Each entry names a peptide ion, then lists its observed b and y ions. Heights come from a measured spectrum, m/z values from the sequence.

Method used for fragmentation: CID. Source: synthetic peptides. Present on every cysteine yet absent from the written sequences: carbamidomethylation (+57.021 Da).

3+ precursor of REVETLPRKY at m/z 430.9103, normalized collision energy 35
182.081  33 [y1]
257.635  6 [b4²⁺]
282.169  235 [y4²⁺]
286.151  19 [b2]
308.158  60 [b5²⁺]
310.176  7 [y2]
338.711  53 [y5²⁺]
364.701  10 [b6²⁺]
385.219  69 [b3]
389.235  180 [y6²⁺]
413.227  4 [b7²⁺]
453.756  2 [y7²⁺]
466.277  13 [y3]
491.277  20 [b8²⁺]
503.290  6 [y8²⁺]
514.262  265 [b4]
555.325  165 [b9²⁺]
563.330  999 [y4]
567.811  7 [y9²⁺]
615.310  433 [b5]
676.414  40 [y5]
728.394  70 [b6]
777.462  28 [y6]
906.504  2 [y7]
1005.573  2 [y8]
1134.615  1 [y9]

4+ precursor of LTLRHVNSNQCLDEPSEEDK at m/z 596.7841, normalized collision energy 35
196.095  2 [y3²⁺]
215.139  32 [b2]
240.822  32 [b6³⁺]
262.140  106 [y2]
304.132  34 [y5²⁺]
311.195  172 [b5²⁺]
328.223  62 [b3]
352.659  639 [y6²⁺]
388.548  107 [b10³⁺]
391.182  87 [y3]
417.180  97 [y7²⁺]
441.891  356 [b11³⁺]
461.267  84 [b8²⁺]
474.693  289 [y8²⁺]
479.586  446 [b12³⁺]
484.324  154 [b4]
517.928  949 [b13³⁺]
518.288  949 [b9²⁺]
520.225  134 [y4]
531.235  337 [y9²⁺]
582.318  479 [b10²⁺]
607.257  193 [y5]
611.251  54 [y10²⁺]
621.383  79 [b5]
622.304  44 [b16³⁺]
634.271  41 [y16³⁺]
662.333  871 [b11²⁺]
665.318  57 [b17³⁺]
675.280  65 [y11²⁺]
686.305  149 [y17³⁺]
704.310  999 [y6]
708.332  141 [b18³⁺]
718.875  523 [b12²⁺]
720.452  236 [b6]
732.301  57 [y12²⁺]
746.675  176 [b19³⁺]
776.388  522 [b13²⁺]
832.839  41 [y14²⁺]
833.352  264 [y7]
834.494  210 [b7]
840.910  864 [b14²⁺]
882.373  33 [y15²⁺]
889.436  36 [b15²⁺]
921.526  29 [b8]
948.379  607 [y8]
997.473  39 [b17²⁺]
1035.569  10 [b9]
1061.463  58 [y9]
1119.508  2 [b19²⁺]
1163.628  3 [b10]
1221.494  11 [y10]

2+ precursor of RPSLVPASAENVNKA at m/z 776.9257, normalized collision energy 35
254.161  32 [b2]
332.193  71 [y3]
341.193  12 [b3]
404.737  11 [b8²⁺]
431.261  69 [y4]
440.256  45 [b9²⁺]
452.230  10 [y9²⁺]
454.277  71 [b4]
504.777  75 [b10²⁺]
545.304  152 [y5]
550.291  6 [y11²⁺]
553.346  999 [b5]
561.799  115 [b11²⁺]
611.333  241 [b12²⁺]
650.349  19 [y13²⁺]
650.398  19 [b6]
668.354  90 [b13²⁺]
674.347  61 [y6]
698.875  17 [y14²⁺]
721.436  161 [b7]
732.402  297 [b14²⁺]
808.468  132 [b8]
832.416  35 [y8]
879.505  156 [b9]
903.453  10 [y9]
1000.506  412 [y10]
1008.547  423 [b10]
1099.574  22 [y11]
1122.590  258 [b11]
1221.659  555 [b12]
1299.690  47 [y13]
1335.702  338 [b13]
1396.743  38 [y14]

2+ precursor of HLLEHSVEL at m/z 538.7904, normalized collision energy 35
247.142  83 [b4²⁺]
251.150  100 [b2]
261.145  54 [y2]
315.672  41 [b5²⁺]
357.177  8 [y6²⁺]
359.188  108 [b6²⁺]
360.213  30 [y3]
364.234  12 [b3]
408.722  129 [b7²⁺]
413.719  4 [y7²⁺]
447.245  17 [y4]
470.261  3 [y8²⁺]
473.243  999 [b8²⁺]
493.277  49 [b4]
584.304  22 [y5]
630.336  84 [b5]
713.346  18 [y6]
717.368  56 [b6]
816.436  181 [b7]
826.430  111 [y7]
939.515  31 [y8]
945.479  19 [b8]

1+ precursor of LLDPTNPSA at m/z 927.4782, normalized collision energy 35
274.140  19 [y3]
342.202  7 [b3]
388.183  42 [y4]
439.255  12 [b4]
489.230  10 [y5]
540.303  19 [b5]
586.283  487 [y6]
654.346  999 [b6]
701.310  333 [y7]
751.398  85 [b7]
814.394  6 [y8]
838.430  162 [b8]

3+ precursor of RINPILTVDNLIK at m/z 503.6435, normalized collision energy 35
147.113  30 [y1]
187.144  10 [y3²⁺]
192.621  1 [b3²⁺]
241.148  200 [b4²⁺]
244.166  10 [y4²⁺]
260.197  79 [y2]
270.192  12 [b2]
297.690  999 [b5²⁺]
351.213  76 [y6²⁺]
354.232  761 [b6²⁺]
373.281  22 [y3]
384.235  807 [b3]
401.737  538 [y7²⁺]
404.756  599 [b7²⁺]
454.290  356 [b8²⁺]
458.279  940 [y8²⁺]
481.288  96 [b4]
487.324  68 [y4]
511.803  4 [b9²⁺]
563.348  13 [y10²⁺]
568.825  35 [b10²⁺]
594.372  878 [b5]
602.351  860 [y5]
620.369  4 [y11²⁺]
625.367  474 [b11²⁺]
676.911  7 [y12²⁺]
681.909  882 [b12²⁺]
701.419  354 [y6]
707.456  290 [b6]
802.467  795 [y7]
808.504  89 [b7]
907.572  4 [b8]
915.551  950 [y8]
1136.642  7 [b10]
1249.726  8 [b11]

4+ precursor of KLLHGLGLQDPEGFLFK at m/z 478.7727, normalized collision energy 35
147.113  10 [y1]
164.781  1 [b4³⁺]
178.139  1 [b3²⁺]
183.788  1 [b5³⁺]
204.136  3 [y3²⁺]
221.483  1 [b6³⁺]
240.490  3 [b7³⁺]
242.186  7 [b2]
275.179  2 [b5²⁺]
277.670  12 [y4²⁺]
278.185  6 [b8³⁺]
294.181  54 [y2]
306.181  41 [y5²⁺]
320.871  157 [b9³⁺]
355.270  10 [b3]
359.213  239 [b10³⁺]
360.232  43 [b7²⁺]
391.564  196 [b11³⁺]
407.265  65 [y3]
416.774  165 [b8²⁺]
419.229  663 [y7²⁺]
434.579  500 [b12³⁺]
453.586  99 [b13³⁺]
480.803  5 [b9²⁺]
492.329  15 [b4]
502.609  30 [b14³⁺]
538.317  999 [b10²⁺]
540.303  60 [b15³⁺]
540.772  25 [y9²⁺]
549.351  11 [b5]
554.334  58 [y4]
586.843  174 [b11²⁺]
589.326  58 [b16³⁺]
595.330  17 [y16³⁺]
597.314  13 [y10²⁺]
611.355  471 [y5]
625.824  27 [y11²⁺]
651.364  77 [b12²⁺]
662.435  20 [b6]
679.875  82 [b13²⁺]
682.366  5 [y12²⁺]
719.456  4 [b7]
740.398  73 [y6]
753.409  68 [b14²⁺]
779.407  1 [y14²⁺]
809.951  26 [b15²⁺]
832.540  9 [b8]
837.451  146 [y7]
883.485  1 [b16²⁺]
892.491  1 [y16²⁺]
952.477  18 [y8]
960.599  1 [b9]
1075.626  1 [b10]